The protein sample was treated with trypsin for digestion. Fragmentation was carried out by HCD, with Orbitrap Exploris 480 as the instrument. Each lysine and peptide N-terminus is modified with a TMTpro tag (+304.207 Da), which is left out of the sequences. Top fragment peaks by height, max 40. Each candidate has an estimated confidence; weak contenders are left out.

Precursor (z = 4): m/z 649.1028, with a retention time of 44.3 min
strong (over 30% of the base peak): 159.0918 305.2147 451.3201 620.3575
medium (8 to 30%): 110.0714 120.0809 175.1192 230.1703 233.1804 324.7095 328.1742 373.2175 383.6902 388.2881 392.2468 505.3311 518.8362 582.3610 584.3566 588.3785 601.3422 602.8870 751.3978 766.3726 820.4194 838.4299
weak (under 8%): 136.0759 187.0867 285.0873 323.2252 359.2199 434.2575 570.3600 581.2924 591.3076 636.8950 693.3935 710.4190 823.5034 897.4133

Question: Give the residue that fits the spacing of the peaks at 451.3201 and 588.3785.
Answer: The step is 137.0584; histidine (H) has residue mass 137.0589 and matches it.

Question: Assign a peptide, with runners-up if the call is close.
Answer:
- SIDMSWDSVTM[Oxidation]KHK, probability 99%

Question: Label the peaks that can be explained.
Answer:
m/z 451.3201: y1+
m/z 588.3785: y2+
m/z 584.3566: y4++
m/z 392.2468: b1+
m/z 505.3311: b2+
m/z 620.3575: b3+
m/z 751.3978: b4+
m/z 838.4299: b5+
m/z 820.4194: b5-H2O+
m/z 110.0714: imm(H)
m/z 159.0918: imm(W)
m/z 305.2147: tag ion

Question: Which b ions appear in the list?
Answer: b1, b2, b3, b4 and b5.

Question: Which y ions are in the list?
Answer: y1, y2 and y4.

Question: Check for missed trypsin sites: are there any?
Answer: 1, located after K12.

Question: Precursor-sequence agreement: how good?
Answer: The theoretical m/z is 649.1038, which gives an error of -1.6 ppm.